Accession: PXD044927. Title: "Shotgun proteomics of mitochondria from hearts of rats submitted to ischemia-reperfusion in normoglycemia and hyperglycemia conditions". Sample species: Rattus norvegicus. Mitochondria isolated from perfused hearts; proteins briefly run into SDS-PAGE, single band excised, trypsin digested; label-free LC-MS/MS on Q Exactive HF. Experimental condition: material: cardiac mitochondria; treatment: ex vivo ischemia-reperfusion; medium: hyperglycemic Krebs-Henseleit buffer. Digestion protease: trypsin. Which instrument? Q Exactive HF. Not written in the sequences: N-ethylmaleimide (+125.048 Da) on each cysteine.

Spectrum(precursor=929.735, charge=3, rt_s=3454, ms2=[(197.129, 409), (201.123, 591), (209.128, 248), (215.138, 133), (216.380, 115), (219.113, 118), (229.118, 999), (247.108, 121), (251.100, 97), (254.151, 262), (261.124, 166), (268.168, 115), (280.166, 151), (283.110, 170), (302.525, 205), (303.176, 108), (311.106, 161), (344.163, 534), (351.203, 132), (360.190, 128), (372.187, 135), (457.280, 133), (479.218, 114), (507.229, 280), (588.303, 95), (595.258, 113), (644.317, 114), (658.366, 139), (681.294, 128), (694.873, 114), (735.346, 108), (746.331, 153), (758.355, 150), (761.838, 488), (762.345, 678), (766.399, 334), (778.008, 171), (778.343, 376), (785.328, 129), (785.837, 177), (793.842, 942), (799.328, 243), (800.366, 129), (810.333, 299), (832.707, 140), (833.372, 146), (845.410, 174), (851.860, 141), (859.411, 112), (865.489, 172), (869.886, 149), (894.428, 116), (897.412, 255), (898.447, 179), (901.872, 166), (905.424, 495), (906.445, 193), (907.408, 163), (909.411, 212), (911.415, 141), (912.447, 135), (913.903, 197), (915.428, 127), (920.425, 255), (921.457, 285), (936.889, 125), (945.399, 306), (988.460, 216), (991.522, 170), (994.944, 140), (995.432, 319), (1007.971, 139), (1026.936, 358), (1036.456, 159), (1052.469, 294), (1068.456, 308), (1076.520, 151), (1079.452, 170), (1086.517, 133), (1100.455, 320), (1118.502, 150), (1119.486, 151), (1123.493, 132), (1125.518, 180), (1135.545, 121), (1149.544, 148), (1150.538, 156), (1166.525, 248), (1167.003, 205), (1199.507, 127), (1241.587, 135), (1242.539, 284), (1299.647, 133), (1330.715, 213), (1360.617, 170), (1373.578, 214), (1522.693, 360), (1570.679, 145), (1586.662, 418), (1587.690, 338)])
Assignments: y2 +QR at 303.176, y4 +CI at 644.317, y5 +N at 758.355, y6 +F at 905.424, y7 +M(+15.99) at 1052.469, y8^2 +H at 595.258, y12 at 1586.662, y12^2 at 793.842, y14^2 +TD at 901.872, y15^2 +S at 945.399, y16^2 +Y at 1026.936, y17^2 +M(+15.99) at 1100.455, b2 +VE at 229.118, b5 +YPV at 588.303, b6 +M(+15.99) at 735.346, y7-CH4SO at 988.460, y8-CH4SO at 1125.518, y12-CH4SO at 1522.693, y12-NH3^2 at 785.328, y14-CH4SO^2 at 869.886, y15-NH3^2 at 936.889, b9-H2O at 1068.456, a2 at 201.123, int PVM(+15.99) at 344.163, int YPV at 360.190, int YPVM(+15.99) at 507.229
Matches: {"VEYPVM(+15.99)YSTDPENGHM(+15.99)FNCIQR": 0.99}
Mods: oxidation on M6 and oxidation on M16
Monoisotopic mass: 2786.1775 Da
Intensity explained: 36%
Measured neutral mass: 2786.183 Da
Residues the ladder does not order: V1-E2, Y3-V5, T9-D10, P11-G14, C19-I20, Q21-R22